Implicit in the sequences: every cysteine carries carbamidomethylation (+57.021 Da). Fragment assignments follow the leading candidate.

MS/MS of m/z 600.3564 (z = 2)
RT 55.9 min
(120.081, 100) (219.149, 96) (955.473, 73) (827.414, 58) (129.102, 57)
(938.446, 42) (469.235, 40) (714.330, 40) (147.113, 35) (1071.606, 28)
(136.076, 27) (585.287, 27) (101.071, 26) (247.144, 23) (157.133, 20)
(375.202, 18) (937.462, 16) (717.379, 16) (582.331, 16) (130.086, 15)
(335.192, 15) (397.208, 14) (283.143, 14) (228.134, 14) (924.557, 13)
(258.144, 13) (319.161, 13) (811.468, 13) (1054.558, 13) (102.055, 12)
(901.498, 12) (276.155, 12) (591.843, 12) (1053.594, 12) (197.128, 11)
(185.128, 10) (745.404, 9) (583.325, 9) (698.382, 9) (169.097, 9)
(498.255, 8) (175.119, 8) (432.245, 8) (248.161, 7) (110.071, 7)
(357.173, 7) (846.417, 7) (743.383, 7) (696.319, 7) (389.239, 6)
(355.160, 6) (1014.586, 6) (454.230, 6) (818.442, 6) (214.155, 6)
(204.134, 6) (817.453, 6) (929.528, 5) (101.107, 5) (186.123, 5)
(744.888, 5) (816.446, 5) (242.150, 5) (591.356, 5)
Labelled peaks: 101.11 = a1; 102.06 = Imm-E; 129.10 = y1-18; 130.09 = y1-17; 147.11 = y1; 169.10 = b2-17; 186.12 = b2; 219.15 = b5-18^2; 228.13 = internal GLG; 258.14 = y2-18; 276.16 = y2; 389.24 = y3; 591.84 = prec-17^2; 698.38 = b7; 745.40 = y6; 811.47 = b8; 901.50 = y8; 924.56 = b9; 1014.59 = y9; 1053.59 = b10; 1071.61 = y10
Candidates:
- KGLGVNELLEK (99%)
Modified residues: none
Elemental formula: C53H94N14O17
Mass error: +5.1 ppm
Matched intensity: 34%
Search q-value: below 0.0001
Protein match: Translation initiation factor IF-2 (infB, A0A414LE35)
Organism: Bacteroides intestinalis
Residues the ladder does not order: G4-V5, N6-E7
Likely interfering peptide: FVQLESYSTK/2 at m/z 601.31, with 247.14 = b2; 248.16 = y2; 335.19 = y3; 375.20 = b3; 498.26 = y4; 585.29 = y5; 714.33 = y6; 827.41 = y7; 955.47 = y8

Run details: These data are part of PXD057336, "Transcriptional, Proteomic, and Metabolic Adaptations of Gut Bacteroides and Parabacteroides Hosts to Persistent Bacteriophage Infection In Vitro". enzyme=trypsin. Which instrument and fragmentation? Orbitrap Exploris 480 and HCD.